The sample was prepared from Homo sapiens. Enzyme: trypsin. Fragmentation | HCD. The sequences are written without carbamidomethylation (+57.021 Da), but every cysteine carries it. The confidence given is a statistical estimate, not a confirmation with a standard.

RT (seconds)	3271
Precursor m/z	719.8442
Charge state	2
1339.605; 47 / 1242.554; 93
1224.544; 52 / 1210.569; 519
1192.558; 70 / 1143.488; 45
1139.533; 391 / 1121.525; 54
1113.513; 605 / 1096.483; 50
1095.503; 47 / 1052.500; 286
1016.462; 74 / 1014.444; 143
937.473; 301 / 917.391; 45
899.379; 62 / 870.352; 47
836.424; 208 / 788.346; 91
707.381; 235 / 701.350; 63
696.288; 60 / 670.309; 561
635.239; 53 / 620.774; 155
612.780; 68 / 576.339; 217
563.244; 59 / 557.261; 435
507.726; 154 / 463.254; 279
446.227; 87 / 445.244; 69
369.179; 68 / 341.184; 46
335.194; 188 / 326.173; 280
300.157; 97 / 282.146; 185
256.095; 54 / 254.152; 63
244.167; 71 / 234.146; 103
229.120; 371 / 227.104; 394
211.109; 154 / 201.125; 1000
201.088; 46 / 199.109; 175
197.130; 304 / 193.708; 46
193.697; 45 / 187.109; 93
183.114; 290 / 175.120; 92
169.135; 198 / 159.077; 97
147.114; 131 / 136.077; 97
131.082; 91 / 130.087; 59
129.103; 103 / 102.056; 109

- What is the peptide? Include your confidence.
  {"EVASN[Deamidated]TEMIQTSK": "99%"}

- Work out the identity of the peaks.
  - 102.056: a1
- 129.103: y1-H2O
- 130.087: y1-NH3
- 131.082: internal-AS-CO
- 147.114: y1
- 159.077: internal-AS
- 201.125: a2
- 211.109: b2-H2O
- 229.120: b2
- 234.146: y2
- 282.146: b3-H2O
- 300.157: b3
- 335.194: y3
- 369.179: b4-H2O
- 445.244: y4-H2O
- 446.227: y4-NH3
- 463.254: y4
- 576.339: y5
- 707.381: y6
- 836.424: y7
- 937.473: y8
- 1052.500: y9
- 1121.525: y10-H2O
- 1139.533: y10
- 1192.558: y11-H2O
- 1210.569: y11

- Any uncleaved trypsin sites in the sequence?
  Count: 0.

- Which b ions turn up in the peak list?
  b2 and b3.

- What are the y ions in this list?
  y1, y2, y3, y4, y5, y6, y7, y8, y9, y10 and y11.